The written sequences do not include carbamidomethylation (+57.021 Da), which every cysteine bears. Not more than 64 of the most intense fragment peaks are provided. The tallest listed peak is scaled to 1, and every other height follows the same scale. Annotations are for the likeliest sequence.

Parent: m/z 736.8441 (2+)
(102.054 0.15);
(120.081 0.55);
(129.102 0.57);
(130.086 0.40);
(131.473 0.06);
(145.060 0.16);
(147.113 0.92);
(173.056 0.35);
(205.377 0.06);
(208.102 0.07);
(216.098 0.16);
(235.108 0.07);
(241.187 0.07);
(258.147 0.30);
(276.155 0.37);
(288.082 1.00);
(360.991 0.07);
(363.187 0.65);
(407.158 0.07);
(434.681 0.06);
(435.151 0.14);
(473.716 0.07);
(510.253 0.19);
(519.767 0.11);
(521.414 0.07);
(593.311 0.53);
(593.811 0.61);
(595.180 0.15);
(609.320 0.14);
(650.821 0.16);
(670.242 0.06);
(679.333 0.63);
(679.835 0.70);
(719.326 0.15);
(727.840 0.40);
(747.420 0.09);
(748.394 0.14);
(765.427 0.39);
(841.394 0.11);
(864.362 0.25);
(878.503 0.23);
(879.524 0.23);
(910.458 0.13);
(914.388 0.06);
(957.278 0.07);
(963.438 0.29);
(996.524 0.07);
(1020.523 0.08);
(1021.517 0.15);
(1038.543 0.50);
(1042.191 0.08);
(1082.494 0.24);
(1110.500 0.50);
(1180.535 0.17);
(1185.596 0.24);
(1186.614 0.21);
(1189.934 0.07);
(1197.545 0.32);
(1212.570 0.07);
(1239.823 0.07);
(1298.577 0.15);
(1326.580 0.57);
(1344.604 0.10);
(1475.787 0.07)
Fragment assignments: 102.054 [Imm-E], 120.081 [Imm-F], 129.102 [y1-18], 130.086 [y1-17], 145.060 [a2], 147.113 [y1], 173.056 [b2], 235.108 [internal FS], 258.147 [y2-18], 276.155 [y2], 288.082 [b3], 363.187 [y3], 407.158 [a4], 435.151 [b4], 473.716 [b8-17(2+)], 510.253 [y4], 519.767 [y8(2+)], 593.311 [y9(2+)], 593.811 [y9(2+)+i], 595.180 [b5], 609.320 [y5], 650.821 [y10(2+)], 679.333 [y11(2+)], 679.835 [y11(2+)+i], 727.840 [p-18(2+)], 747.420 [y6-18], 748.394 [y6-17], 765.427 [y6], 864.362 [b7], 878.503 [y7], 963.438 [b8], 1020.523 [y8-18], 1021.517 [y8-17], 1038.543 [y8], 1110.500 [b9], 1185.596 [y9], 1197.545 [b10], 1298.577 [a11], 1326.580 [b11]
Suggested sequence: DGDFCIRVFSEK
Confidence: 0.99
Matched intensity: 84%
Bond coverage: 11 of 11
Protein match: Calpain-2 catalytic subunit (CAPN2, P17655)
Residues: 494-505
Order not fixed by the main ion series: none

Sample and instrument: This sample is of Homo sapiens origin. Proteolysis was carried out with trypsin. Tandem mass spectra were obtained by HCD.